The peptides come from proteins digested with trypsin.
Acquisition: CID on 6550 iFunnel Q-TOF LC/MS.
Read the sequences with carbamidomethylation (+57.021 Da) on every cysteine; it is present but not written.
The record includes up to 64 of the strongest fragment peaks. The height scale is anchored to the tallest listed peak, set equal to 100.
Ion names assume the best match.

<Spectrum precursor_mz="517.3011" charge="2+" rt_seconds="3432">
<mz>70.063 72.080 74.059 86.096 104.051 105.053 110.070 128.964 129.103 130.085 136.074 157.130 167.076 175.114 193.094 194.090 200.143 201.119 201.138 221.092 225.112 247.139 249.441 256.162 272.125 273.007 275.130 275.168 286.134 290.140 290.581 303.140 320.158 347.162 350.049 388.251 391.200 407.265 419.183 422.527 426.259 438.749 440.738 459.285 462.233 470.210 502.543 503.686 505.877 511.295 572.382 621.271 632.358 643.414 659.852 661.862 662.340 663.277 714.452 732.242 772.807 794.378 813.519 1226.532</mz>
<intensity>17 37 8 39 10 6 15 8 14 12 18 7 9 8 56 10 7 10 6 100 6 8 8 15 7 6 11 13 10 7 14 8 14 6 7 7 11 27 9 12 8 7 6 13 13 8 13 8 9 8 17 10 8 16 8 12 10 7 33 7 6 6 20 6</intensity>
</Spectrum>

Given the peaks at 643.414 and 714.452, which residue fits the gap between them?
The spacing of 71.038 matches alanine (A), whose residue mass is 71.037.

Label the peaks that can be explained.
275.168 y3 +GAK
388.251 y4 +L
459.285 y5 +A
572.382 y6 +L
643.414 y7 +A
714.452 y8 +A
813.519 y9 +V
407.265 y9 2+
221.092 b2 +GY
320.158 b3 +V
391.200 b4 +A
462.233 b5 +A
129.103 y1-H2O
130.085 y1-NH3
193.094 a2
72.080 Imm-V
86.096 Imm-L/I
136.074 Imm-Y

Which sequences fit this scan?
* GYVAALALGAK: 90%

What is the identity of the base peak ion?
That's b2 at m/z 221.092, in other words the first 2 residues (GY), charge 1+.

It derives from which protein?
Putative nitronate monooxygenase (L484_010808, W9SAP4, Morus notabilis), residues 180 to 190.

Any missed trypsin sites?
It has none.